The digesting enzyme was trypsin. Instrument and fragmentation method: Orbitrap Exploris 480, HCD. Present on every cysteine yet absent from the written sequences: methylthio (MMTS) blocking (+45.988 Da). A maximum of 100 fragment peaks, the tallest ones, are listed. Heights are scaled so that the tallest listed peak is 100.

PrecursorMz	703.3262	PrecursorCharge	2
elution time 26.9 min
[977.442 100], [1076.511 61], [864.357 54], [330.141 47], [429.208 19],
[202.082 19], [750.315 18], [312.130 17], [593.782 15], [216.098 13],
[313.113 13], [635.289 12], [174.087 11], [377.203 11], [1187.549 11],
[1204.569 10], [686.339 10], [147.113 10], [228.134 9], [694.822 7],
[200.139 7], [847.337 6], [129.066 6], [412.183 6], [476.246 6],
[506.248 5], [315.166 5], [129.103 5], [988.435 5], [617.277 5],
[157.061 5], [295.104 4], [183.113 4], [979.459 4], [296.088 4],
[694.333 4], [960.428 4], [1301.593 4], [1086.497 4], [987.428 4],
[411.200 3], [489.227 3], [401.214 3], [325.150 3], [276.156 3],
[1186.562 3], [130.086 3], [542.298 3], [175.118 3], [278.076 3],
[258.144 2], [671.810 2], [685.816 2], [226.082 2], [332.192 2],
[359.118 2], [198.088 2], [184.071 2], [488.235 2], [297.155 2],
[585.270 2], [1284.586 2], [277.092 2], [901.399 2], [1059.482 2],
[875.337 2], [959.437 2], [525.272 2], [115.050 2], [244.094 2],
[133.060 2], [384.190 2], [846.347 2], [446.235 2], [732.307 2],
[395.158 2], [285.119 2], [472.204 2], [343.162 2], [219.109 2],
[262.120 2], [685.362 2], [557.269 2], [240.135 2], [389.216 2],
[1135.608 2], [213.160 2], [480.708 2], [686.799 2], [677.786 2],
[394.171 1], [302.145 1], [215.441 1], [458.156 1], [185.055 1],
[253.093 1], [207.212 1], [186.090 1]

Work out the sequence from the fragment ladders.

The 2+ precursor ion, m/z 703.3262, has neutral mass 1404.638 Da.

y series, reading in from the C-terminus, initial value water plus a proton (19.018):
y1 147.113: +128.095 = K
y2 276.156: +129.043 = E
y3 377.203: +101.047 = T
y4 506.248: +129.045 = E
y5 635.289: +129.041 = E
y6 750.315: +115.026 = D
y7 864.357: +114.042 = N
y8 977.442: +113.085 = L/I
y9 1076.511: +99.069 = V
y10 1204.569: +128.058 = Q
How far from the last y ion to MH+? 201.08 = perhaps N + S (order unknown)

Series: b; read from: N-terminus; start: a proton (1.007):
b2 202.082: +201.075 = perhaps N + S (order unknown)
b3 330.141: +128.059 = Q
b4 429.208: +99.067 = V
b5 542.298: +113.090 = L/I

So far the sequence reads <gap 201.075>QVLNDEETEK, with masses in place of the unread parts. L = Leu or Ile.

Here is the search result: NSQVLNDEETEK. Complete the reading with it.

Gap 201.075 -> NS (201.075)
Total: 1404.637 Da calculated, 1404.638 Da from the precursor.

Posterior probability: 99%
Ions assigned:
y8: 977.442
y9: 1076.511
y7: 864.357
b3: 330.141
b4: 429.208
b2: 202.082
y6: 750.315
b3-H2O: 312.130
y10-H2O^2+: 593.782
SQ internal: 216.098
b3-NH3: 313.113
y5: 635.289
a2: 174.087
y3: 377.203
y10-NH3: 1187.549
y10: 1204.569
y1: 147.113
QV internal: 228.134
QV-CO internal: 200.139
y7-NH3: 847.337
b4-NH3: 412.183
y4: 506.248
SQV internal: 315.166
y1-H2O: 129.103
y5-H2O: 617.277
b4-H2O: 411.200
y8^2+: 489.227
a4: 401.214
y2: 276.156
y10-H2O: 1186.562
y1-NH3: 130.086
b5: 542.298
y2-H2O: 258.144
NDE internal: 359.118
SQ-H2O internal: 198.088
b2-H2O: 184.071
y4-H2O: 488.235
SQV-H2O internal: 297.155
y9-NH3: 1059.482
y8-H2O: 959.437
b5-NH3: 525.272
y7-H2O: 846.347
y6-H2O: 732.307
LNDE internal: 472.204
LND internal: 343.162
VL internal: 213.160
y8-NH3^2+: 480.708
a3: 302.145
b2-NH3: 185.055